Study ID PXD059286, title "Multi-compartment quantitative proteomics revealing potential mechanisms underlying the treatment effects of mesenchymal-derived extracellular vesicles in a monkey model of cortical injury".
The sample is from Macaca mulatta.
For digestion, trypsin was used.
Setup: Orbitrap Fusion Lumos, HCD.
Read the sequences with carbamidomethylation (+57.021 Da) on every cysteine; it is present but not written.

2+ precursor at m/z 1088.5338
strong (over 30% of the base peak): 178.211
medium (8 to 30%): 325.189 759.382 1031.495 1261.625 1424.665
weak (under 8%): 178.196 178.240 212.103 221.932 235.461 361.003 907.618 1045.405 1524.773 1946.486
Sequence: EQAPNLVYMVTGNPASDEIK
Conf.: 60%
Assignments: int PNL 325.189, y7 759.382, y10 1031.495, y12 1261.625, y13 1424.665